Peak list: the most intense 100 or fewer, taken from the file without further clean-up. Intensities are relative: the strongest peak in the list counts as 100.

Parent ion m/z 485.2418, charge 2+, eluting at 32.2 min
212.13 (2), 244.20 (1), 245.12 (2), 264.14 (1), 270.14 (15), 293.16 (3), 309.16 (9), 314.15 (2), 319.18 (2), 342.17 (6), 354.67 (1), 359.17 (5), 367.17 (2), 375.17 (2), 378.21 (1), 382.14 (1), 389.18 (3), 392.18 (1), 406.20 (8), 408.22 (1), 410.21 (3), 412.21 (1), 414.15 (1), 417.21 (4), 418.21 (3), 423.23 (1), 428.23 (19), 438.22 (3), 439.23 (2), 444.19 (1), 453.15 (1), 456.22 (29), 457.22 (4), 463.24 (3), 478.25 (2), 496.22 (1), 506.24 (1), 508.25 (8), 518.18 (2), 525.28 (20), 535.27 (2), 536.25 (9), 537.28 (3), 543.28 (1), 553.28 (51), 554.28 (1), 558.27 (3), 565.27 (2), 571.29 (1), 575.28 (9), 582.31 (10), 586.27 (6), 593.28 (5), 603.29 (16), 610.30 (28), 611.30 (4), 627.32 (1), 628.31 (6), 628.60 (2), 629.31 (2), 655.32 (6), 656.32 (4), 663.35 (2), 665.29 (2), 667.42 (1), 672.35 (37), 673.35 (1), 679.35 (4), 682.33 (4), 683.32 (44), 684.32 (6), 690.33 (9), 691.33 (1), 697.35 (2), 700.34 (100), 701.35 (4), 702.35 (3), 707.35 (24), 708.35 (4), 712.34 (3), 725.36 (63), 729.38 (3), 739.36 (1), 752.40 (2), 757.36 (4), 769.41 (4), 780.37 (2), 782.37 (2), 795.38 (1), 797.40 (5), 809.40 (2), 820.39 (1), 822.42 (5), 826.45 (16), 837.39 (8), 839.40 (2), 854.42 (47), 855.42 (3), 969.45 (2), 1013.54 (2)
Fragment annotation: 417.21 [y4+], 628.31 [y6+ +PN], 725.36 [y7+ +P], 822.42 [y8+ +P], 245.12 [b2+ +FP], 553.28 [b5+ +PPN], 700.34 [b6+ +F], 797.40 [b7+ +P], 854.42 [b8+ +G], 535.27 [b5-H2O+], 536.25 [b5-NH3+], 682.33 [b6-H2O+], 683.32 [b6-NH3+], 780.37 [b7-NH3+], 837.39 [b8-NH3+], 525.28 [a5+], 672.35 [a6+], 769.41 [a7+], 406.20 [internal PPPN], 456.22 [internal PPNF], 610.30 [internal PPNFPG], 457.22 [internal PPNF 13C], 554.28 [b5+ 13C], 611.30 [internal PPNFPG 13C], 629.31 [y6+ 13C], 673.35 [a6+ 13C], 684.32 [b6-NH3+ 13C], 701.35 [b6+ 13C], 702.35 [b6+ 13C2], 855.42 [b8+ 13C]
Peptide call: FPPPNFPGP
Probability: 99%
Molecular formula: C49H64N10O11
Monoisotopic mass: 968.4756 Da
Cleavages seen: 7 of 8
Precursor neutral mass: 968.469 Da
Order taken from the database: P4-N5

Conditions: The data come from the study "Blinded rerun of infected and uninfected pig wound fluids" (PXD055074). The sample material stems from Sus scrofa domesticus. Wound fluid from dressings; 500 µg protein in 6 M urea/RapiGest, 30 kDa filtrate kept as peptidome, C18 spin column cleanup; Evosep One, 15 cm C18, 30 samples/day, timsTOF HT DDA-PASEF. Experimental condition: material: wound fluid from dressing; time: 24 hours post infection (day 1); extract: endogenous peptides (30 kDa filtrate). Protease used: trypsin. Instrument for these spectra: timsTOF HT.